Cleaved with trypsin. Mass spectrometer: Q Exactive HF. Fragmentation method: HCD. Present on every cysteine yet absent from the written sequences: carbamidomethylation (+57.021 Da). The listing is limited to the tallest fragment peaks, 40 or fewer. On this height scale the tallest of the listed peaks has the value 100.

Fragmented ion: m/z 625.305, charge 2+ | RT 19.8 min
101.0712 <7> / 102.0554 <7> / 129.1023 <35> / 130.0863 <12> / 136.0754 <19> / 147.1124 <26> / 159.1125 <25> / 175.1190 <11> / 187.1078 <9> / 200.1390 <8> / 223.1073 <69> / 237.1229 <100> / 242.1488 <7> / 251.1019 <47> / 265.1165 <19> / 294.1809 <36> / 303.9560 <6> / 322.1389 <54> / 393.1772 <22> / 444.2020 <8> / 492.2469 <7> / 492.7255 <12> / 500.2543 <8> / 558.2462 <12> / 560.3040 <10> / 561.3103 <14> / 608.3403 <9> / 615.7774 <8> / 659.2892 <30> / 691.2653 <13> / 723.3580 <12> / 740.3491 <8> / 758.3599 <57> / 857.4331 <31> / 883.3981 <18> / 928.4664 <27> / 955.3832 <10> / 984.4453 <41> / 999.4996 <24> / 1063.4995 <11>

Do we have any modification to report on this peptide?
None to report.

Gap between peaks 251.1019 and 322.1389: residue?
The residue matching the gap of 71.0370 is alanine (A), residue mass 71.0371.

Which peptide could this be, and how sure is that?
SYAAVVTNCHK
Estimated probability: 99%

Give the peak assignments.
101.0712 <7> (n/a) / 102.0554 <7> (n/a) / 129.1023 <35> (y1-H2O) / 130.0863 <12> (y1-NH3) / 136.0754 <19> (Imm-Y) / 147.1124 <26> (y1) / 159.1125 <25> (n/a) / 175.1190 <11> (n/a) / 187.1078 <9> (n/a) / 200.1390 <8> (n/a) / 223.1073 <69> (a2) / 237.1229 <100> (n/a) / 242.1488 <7> (int. AAV) / 251.1019 <47> (b2) / 265.1165 <19> (n/a) / 294.1809 <36> (n/a) / 303.9560 <6> (n/a) / 322.1389 <54> (b3) / 393.1772 <22> (b4) / 444.2020 <8> (y3) / 492.2469 <7> (b5) / 492.7255 <12> (n/a) / 500.2543 <8> (y9++) / 558.2462 <12> (y4) / 560.3040 <10> (n/a) / 561.3103 <14> (n/a) / 608.3403 <9> (n/a) / 615.7774 <8> (n/a) / 659.2892 <30> (y5) / 691.2653 <13> (n/a) / 723.3580 <12> (n/a) / 740.3491 <8> (y6-H2O) / 758.3599 <57> (y6) / 857.4331 <31> (y7) / 883.3981 <18> (n/a) / 928.4664 <27> (y8) / 955.3832 <10> (n/a) / 984.4453 <41> (n/a) / 999.4996 <24> (y9) / 1063.4995 <11> (n/a)

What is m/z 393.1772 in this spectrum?
Peak m/z 393.1772 -> b4: the first 4 residues (SYAA), charge 1+.